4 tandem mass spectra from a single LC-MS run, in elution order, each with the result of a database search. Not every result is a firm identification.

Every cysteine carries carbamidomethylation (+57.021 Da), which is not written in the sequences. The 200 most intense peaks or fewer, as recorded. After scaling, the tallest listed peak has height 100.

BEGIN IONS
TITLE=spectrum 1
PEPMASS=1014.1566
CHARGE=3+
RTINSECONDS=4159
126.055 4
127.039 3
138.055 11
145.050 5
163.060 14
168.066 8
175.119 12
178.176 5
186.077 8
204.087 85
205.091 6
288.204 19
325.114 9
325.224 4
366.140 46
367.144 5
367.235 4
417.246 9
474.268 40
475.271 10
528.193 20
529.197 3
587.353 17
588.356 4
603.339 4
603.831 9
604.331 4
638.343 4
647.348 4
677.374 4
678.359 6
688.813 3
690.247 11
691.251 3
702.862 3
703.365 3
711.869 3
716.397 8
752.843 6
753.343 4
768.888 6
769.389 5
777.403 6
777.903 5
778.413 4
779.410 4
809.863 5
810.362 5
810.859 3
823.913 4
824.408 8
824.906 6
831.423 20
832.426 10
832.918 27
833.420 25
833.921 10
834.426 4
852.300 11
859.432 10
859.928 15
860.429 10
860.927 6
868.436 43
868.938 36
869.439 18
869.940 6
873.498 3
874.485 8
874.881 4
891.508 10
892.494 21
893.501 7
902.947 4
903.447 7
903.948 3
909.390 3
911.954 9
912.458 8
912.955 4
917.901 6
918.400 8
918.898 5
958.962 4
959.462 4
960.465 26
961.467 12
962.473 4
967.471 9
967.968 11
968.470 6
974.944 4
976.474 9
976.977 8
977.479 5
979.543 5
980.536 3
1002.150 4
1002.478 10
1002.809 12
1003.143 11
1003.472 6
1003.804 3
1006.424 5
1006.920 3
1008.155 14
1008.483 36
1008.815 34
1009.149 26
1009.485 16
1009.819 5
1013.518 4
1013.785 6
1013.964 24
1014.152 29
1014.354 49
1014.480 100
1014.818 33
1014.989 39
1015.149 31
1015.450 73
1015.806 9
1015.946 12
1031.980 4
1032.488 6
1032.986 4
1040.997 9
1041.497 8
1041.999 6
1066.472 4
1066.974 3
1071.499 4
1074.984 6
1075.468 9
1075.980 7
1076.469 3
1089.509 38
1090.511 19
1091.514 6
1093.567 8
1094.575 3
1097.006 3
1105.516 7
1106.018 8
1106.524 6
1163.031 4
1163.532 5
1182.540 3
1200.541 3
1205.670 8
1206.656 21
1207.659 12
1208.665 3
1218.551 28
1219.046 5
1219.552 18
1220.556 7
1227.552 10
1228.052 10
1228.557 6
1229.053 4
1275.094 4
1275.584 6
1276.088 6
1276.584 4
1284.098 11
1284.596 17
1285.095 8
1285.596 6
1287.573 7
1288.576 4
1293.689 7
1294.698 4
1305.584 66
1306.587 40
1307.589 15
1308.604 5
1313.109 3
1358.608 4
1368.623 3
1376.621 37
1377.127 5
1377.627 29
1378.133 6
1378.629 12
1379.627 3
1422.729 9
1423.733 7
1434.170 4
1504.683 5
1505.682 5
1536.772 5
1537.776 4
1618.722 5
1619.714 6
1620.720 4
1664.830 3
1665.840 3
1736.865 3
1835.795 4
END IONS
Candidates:
1. AVQHLQ[Deamidated]TISNLSENQASEEEDELGELR (uncertain)
2. AVQ[Deamidated]HLQTISNLSENQASEEEDELGELR (outside chance)
3. AVQHLQTISN[Deamidated]LSENQASEEEDELGELR (outside chance)
Fragment ions (best match): [(175.12, "y1+"), (288.20, "y2+"), (417.25, "y3+"), (474.27, "y4+"), (475.27, "y4+ 13C"), (587.35, "y5+"), (588.36, "y5+ 13C"), (603.83, "b11++"), (604.33, "b11++ 13C"), (638.34, "b12-H2O++"), (647.35, "b12++"), (678.36, "b6+"), (688.81, "y12++"), (702.86, "b13-H2O++"), (703.37, "b13-H2O++ 13C"), (711.87, "b13++"), (716.40, "y6+"), (752.84, "y13++"), (753.34, "y13++ 13C"), (768.89, "b14++"), (769.39, "b14++ 13C"), (779.41, "b7+"), (809.86, "y14++"), (810.36, "y14++ 13C"), (810.86, "y14++ 13C2"), (823.91, "b15-H2O++"), (824.41, "b15-NH3++"), (824.91, "b15-NH3++ 13C"), (831.42, "y7+"), (832.43, "y7+ 13C"), (832.92, "b15++"), (833.42, "b15++ 13C"), (833.92, "b15++ 13C2"), (834.43, "b15++ 13C3"), (859.43, "b16-H2O++"), (859.93, "b16-NH3++"), (860.43, "b16-NH3++ 13C"), (860.93, "b16-NH3++ 13C2"), (868.44, "b16++"), (868.94, "b16++ 13C"), (869.44, "b16++ 13C2"), (869.94, "b16++ 13C3"), (874.49, "b8-H2O+"), (892.49, "b8+"), (893.50, "b8+ 13C"), (902.95, "b17-H2O++"), (903.45, "b17-NH3++"), (903.95, "b17-NH3++ 13C"), (909.39, "y16-NH3++"), (911.95, "b17++"), (912.46, "b17++ 13C"), (912.96, "b17++ 13C2"), (917.90, "y16++"), (918.40, "y16++ 13C"), (918.90, "y16++ 13C2"), (960.47, "y8+"), (961.47, "y8+ 13C"), (962.47, "y8+ 13C2"), (967.47, "b18-H2O++"), (967.97, "b18-H2O++ 13C"), (968.47, "b18-H2O++ 13C2"), (976.47, "b18++"), (976.98, "b18++ 13C"), (977.48, "b18++ 13C2"), (1008.16, "parent-H2O+++"), (1008.48, "parent-NH3+++"), (1008.82, "parent-NH3+++ 13C"), (1009.15, "parent-NH3+++ 13C2"), (1009.49, "parent-NH3+++ 13C3"), (1014.15, "parent+++"), (1014.48, "parent+++ 13C"), (1014.82, "parent+++ 13C2"), (1015.15, "parent+++ 13C3"), (1041.00, "b19++"), (1041.50, "b19++ 13C"), (1042.00, "b19++ 13C2"), (1066.47, "y19-NH3++"), (1066.97, "y19-NH3++ 13C"), (1071.50, "y9-H2O+"), (1074.98, "y19++"), (1089.51, "y9+"), (1090.51, "y9+ 13C"), (1091.51, "y9+ 13C2"), (1093.57, "b10+"), (1094.58, "b10+ 13C"), (1097.01, "b20-NH3++"), (1105.52, "b20++"), (1106.02, "b20++ 13C"), (1106.52, "b20++ 13C2"), (1163.03, "b21++"), (1163.53, "b21++ 13C"), (1200.54, "y10-H2O+"), (1206.66, "b11+"), (1207.66, "b11+ 13C"), (1208.67, "b11+ 13C2"), (1218.55, "y10+"), (1219.55, "y10+ 13C"), (1220.56, "y10+ 13C2"), (1227.55, "b22++"), (1228.05, "b22++ 13C"), (1228.56, "b22++ 13C2"), (1229.05, "b22++ 13C3"), (1275.09, "b23-H2O++"), (1275.58, "b23-NH3++"), (1276.09, "b23-NH3++ 13C"), (1276.58, "b23-NH3++ 13C2"), (1284.10, "b23++"), (1284.60, "b23++ 13C"), (1285.10, "b23++ 13C2"), (1285.60, "b23++ 13C3"), (1287.57, "y11-H2O+"), (1288.58, "y11-H2O+ 13C"), (1293.69, "b12+"), (1294.70, "b12+ 13C"), (1305.58, "y11+"), (1306.59, "y11+ 13C"), (1307.59, "y11+ 13C2"), (1308.60, "y11+ 13C3"), (1358.61, "y12-H2O+"), (1368.62, "b25-NH3++"), (1376.62, "y12+"), (1377.63, "y12+ 13C"), (1378.63, "y12+ 13C2"), (1379.63, "y12+ 13C3"), (1422.73, "b13+"), (1423.73, "b13+ 13C"), (1504.68, "y13+"), (1505.68, "y13+ 13C"), (1536.77, "b14+"), (1537.78, "b14+ 13C"), (1618.72, "y14+"), (1619.71, "y14+ 13C"), (1620.72, "y14+ 13C2"), (1664.83, "b15+"), (1665.84, "b15+ 13C")]

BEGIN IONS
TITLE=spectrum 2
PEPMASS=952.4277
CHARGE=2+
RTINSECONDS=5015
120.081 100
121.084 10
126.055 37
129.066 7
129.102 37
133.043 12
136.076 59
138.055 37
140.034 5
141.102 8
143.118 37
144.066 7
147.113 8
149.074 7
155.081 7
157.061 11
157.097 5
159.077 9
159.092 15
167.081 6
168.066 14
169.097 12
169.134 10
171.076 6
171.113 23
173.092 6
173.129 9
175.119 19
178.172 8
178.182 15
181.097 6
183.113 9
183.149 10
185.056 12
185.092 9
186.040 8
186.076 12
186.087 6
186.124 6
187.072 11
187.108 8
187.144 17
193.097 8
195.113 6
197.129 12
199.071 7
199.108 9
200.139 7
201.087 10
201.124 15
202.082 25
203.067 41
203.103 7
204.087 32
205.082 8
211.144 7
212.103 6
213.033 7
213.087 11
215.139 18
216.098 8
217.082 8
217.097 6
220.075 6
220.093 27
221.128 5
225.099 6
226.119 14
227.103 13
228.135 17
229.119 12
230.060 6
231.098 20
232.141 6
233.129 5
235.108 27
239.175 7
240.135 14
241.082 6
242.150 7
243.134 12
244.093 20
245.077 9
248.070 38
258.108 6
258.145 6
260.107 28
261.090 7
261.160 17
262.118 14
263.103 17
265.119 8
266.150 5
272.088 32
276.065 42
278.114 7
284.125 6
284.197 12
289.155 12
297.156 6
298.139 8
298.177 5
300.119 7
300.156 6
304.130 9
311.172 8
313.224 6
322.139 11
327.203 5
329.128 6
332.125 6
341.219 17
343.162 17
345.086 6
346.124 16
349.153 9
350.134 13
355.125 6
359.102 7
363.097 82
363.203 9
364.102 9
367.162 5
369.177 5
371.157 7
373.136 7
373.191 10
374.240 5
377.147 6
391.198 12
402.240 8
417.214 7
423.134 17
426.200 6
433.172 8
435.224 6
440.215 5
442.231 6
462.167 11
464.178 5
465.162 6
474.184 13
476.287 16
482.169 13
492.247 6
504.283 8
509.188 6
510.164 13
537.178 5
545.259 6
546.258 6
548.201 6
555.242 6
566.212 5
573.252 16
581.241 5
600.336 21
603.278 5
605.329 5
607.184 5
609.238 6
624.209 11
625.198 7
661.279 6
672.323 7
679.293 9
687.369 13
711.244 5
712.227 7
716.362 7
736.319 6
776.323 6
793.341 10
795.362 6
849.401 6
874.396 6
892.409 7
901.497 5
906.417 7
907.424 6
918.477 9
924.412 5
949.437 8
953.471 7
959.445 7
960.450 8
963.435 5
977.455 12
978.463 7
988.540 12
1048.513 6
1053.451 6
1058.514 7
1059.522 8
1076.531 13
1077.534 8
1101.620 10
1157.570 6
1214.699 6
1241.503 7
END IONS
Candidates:
1. GILGYTEDQVVSCDFNS (probable)
Fragment ions: [(120.08, "imm F"), (121.08, "imm F 13C"), (133.04, "imm C(cam)"), (136.08, "imm Y"), (143.12, "a2+"), (171.11, "b2+"), (202.08, "y2-H2O+"), (203.07, "y2-NH3+"), (220.09, "y2+"), (284.20, "b3+"), (304.13, "int. GYT-H2O"), (313.22, "a4+"), (322.14, "int. GYT"), (327.20, "int. QVV"), (341.22, "b4+"), (343.16, "int. DQV"), (345.09, "int. SCD-H2O"), (346.12, "int. TED"), (349.15, "y3-H2O+"), (350.13, "y3-NH3+"), (355.13, "int. EDQ-H2O"), (363.10, "int. SCD"), (364.10, "int. SCD 13C"), (367.16, "y3+"), (373.14, "int. EDQ"), (377.15, "int. DFN"), (423.13, "int. CDF"), (435.22, "int. LGYT"), (442.23, "int. DQVV"), (462.17, "int. VSCD"), (464.18, "y4-H2O+"), (465.16, "y4-NH3+"), (474.18, "int. TEDQ"), (476.29, "a5+"), (504.28, "b5+"), (509.19, "int. YTED"), (510.16, "int. SCDF"), (537.18, "int. CDFN"), (605.33, "b6+"), (624.21, "y5-H2O+"), (625.20, "y5-NH3+"), (711.24, "y6-H2O+"), (712.23, "y6-NH3+"), (716.36, "b7-H2O+"), (849.40, "b8+"), (959.45, "b9-H2O+"), (960.45, "b9-H2O+ 13C"), (977.46, "b9+"), (978.46, "b9+ 13C"), (1058.51, "b10-H2O+"), (1059.52, "b10-H2O+ 13C"), (1076.53, "b10+"), (1077.53, "b10+ 13C")]

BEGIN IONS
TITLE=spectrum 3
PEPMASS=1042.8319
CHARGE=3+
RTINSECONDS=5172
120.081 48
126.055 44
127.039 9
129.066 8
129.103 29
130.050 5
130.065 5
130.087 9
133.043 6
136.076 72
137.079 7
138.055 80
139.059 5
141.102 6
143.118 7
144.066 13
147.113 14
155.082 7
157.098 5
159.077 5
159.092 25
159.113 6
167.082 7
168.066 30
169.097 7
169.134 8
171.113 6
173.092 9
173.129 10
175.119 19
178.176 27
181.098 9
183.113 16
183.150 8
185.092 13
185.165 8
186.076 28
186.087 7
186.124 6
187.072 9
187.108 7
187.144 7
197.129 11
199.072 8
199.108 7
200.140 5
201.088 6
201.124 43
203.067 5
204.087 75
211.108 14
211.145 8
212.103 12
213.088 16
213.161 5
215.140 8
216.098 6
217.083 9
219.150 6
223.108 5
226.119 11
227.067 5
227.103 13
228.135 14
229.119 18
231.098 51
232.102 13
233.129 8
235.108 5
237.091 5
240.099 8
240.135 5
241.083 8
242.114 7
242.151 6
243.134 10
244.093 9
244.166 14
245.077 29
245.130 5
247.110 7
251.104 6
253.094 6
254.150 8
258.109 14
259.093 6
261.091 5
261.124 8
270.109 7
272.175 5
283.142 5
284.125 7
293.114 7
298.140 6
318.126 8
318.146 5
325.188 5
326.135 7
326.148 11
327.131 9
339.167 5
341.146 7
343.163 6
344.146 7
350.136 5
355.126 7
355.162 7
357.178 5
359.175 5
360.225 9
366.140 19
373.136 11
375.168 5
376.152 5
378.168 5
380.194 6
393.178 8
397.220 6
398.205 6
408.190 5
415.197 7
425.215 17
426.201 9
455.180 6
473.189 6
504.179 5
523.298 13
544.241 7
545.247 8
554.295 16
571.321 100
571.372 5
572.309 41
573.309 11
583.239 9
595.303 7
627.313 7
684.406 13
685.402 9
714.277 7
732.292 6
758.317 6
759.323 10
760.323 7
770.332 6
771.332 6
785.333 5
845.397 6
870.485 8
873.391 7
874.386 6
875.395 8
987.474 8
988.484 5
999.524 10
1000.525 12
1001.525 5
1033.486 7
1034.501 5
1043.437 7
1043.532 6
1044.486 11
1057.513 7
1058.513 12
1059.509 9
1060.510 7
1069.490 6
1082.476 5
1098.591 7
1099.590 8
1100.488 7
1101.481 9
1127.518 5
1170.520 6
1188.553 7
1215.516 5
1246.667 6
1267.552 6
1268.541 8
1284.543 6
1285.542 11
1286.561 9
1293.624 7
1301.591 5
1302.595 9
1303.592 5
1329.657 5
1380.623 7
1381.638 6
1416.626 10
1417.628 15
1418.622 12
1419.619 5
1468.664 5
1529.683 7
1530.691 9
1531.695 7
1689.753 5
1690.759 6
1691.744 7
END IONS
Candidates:
1. EVDEQMLN[Deamidated]VQ[Deamidated]NKNSSYFVEWIPNNVK (outside chance)
2. EVDEQMLNVQ[Deamidated]NKN[Deamidated]SSYFVEWIPNNVK (outside chance)
3. EVDEQMLN[Deamidated]VQN[Deamidated]KNSSYFVEWIPNNVK (outside chance)
4. EVDEQMLN[Deamidated]VQNKN[Deamidated]SSYFVEWIPNNVK (outside chance)
Fragment ions (best match): [(120.08, "imm F"), (129.10, "y1-H2O+"), (130.09, "y1-NH3+"), (136.08, "imm Y"), (137.08, "imm Y 13C"), (147.11, "y1+"), (159.09, "imm W"), (201.12, "a2+"), (211.11, "b2-H2O+"), (229.12, "b2+"), (325.19, "int. IPN"), (326.14, "b3-H2O+"), (326.15, "int. PNN"), (343.16, "int. VQ[Deamidated]N"), (344.15, "b3+"), (355.13, "int. DEQ-H2O"), (360.23, "y3+"), (373.14, "int. DEQ"), (415.20, "int. VEW"), (425.22, "int. PNNV"), (455.18, "b4-H2O+"), (473.19, "b4+"), (504.18, "int. DEQM"), (554.30, "y5-NH3+"), (571.32, "y5+"), (583.24, "b5-H2O+"), (684.41, "y6+"), (714.28, "b6-H2O+"), (732.29, "b6+"), (870.49, "y7+"), (999.52, "y8+"), (1098.59, "y9+"), (1099.59, "y9+ 13C"), (1284.54, "b11-H2O+")]

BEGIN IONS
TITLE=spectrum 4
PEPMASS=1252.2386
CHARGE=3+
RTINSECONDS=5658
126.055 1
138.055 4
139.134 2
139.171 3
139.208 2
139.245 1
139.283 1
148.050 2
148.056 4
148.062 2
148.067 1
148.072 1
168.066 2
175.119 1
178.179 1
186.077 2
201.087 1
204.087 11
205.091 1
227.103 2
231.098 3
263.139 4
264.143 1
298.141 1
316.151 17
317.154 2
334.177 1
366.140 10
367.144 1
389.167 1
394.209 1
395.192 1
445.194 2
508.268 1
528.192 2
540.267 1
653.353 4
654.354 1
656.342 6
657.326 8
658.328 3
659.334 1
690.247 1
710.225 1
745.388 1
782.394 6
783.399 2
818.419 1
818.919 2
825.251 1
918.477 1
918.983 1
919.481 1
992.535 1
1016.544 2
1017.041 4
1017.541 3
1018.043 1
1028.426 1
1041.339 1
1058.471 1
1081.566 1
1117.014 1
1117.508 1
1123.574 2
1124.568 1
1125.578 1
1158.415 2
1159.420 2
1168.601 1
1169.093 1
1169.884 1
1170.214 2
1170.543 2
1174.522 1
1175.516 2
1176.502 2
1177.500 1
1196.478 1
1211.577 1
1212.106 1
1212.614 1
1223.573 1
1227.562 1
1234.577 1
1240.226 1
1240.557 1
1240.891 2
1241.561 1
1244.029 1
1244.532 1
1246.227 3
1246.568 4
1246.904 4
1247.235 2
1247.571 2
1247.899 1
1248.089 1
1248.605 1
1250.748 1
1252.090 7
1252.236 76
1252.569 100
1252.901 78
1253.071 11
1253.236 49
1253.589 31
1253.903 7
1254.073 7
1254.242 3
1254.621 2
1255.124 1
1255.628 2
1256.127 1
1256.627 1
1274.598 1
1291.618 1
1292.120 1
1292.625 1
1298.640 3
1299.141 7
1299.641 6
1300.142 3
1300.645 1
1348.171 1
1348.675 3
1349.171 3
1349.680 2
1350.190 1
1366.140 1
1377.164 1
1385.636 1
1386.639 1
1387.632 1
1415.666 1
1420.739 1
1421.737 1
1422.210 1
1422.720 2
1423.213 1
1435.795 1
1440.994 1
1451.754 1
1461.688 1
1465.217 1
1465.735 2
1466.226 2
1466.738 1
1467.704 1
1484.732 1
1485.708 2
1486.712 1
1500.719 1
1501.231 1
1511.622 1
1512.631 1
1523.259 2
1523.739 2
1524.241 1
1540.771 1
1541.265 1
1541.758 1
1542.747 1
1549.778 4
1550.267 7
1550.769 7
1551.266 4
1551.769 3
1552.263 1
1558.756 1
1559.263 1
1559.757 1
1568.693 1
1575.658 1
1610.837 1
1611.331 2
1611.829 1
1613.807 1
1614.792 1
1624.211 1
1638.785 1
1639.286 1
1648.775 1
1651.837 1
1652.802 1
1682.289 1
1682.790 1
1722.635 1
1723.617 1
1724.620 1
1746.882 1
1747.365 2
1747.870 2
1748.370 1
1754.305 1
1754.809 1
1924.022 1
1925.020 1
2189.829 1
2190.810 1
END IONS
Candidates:
1. SCGSSCADSFVSSSSSQ[Deamidated]PVSIFSTSQ[Deamidated]VHDLIFWR (favoured)
2. SCGSSCADSFVSSSSSQ[Deamidated]PVSLFSTSQ[Deamidated]VHDLIFWR (outside chance)
Fragment ions (best match): [(175.12, "y1+"), (508.27, "y3+"), (710.23, "b7+"), (745.39, "y12++"), (818.92, "y13++"), (825.25, "b8+"), (1017.04, "y17++"), (1017.54, "y17++ 13C"), (1018.04, "y17++ 13C2"), (1041.34, "b10-H2O+"), (1081.57, "y18++"), (1158.42, "b11+"), (1159.42, "b11+ 13C"), (1168.60, "y20++"), (1169.09, "y20++ 13C"), (1169.88, "y32+++"), (1170.21, "y32+++ 13C"), (1170.54, "y32+++ 13C2"), (1212.11, "y21++"), (1212.61, "y21++ 13C"), (1246.23, "parent-H2O+++"), (1246.57, "parent-H2O+++ 13C"), (1246.90, "parent-H2O+++ 13C2"), (1247.24, "parent-H2O+++ 13C3"), (1252.24, "parent+++"), (1252.57, "parent+++ 13C"), (1252.90, "parent+++ 13C2"), (1253.24, "parent+++ 13C3"), (1255.63, "y22++"), (1256.13, "y22++ 13C"), (1256.63, "y22++ 13C2"), (1299.14, "y23++"), (1299.64, "y23++ 13C"), (1300.14, "y23++ 13C2"), (1300.65, "y23++ 13C3"), (1348.68, "y24++"), (1349.17, "y24++ 13C"), (1349.68, "y24++ 13C2"), (1350.19, "y24++ 13C3"), (1422.21, "y25++"), (1422.72, "y25++ 13C"), (1423.21, "y25++ 13C2"), (1465.74, "y26++"), (1466.23, "y26++ 13C"), (1466.74, "y26++ 13C2"), (1523.26, "y27++"), (1549.78, "y28-H2O++"), (1550.27, "y28-H2O++ 13C"), (1550.77, "y28-H2O++ 13C2"), (1551.27, "y28-H2O++ 13C3"), (1558.76, "y28++"), (1559.26, "y28++ 13C"), (1559.76, "y28++ 13C2"), (1624.21, "b31++"), (1638.79, "y29++"), (1639.29, "y29++ 13C"), (1682.29, "y30++"), (1682.79, "y30++ 13C"), (1722.64, "b17+"), (1754.31, "y32++"), (1754.81, "y32++ 13C")]

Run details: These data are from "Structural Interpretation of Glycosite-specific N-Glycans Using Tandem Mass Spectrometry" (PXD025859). Sample details: organism: Mus musculus; material: brain; treatment: sialidase. The protease here was trypsin. MS2 spectra: HCD, acquired on Orbitrap Fusion Lumos.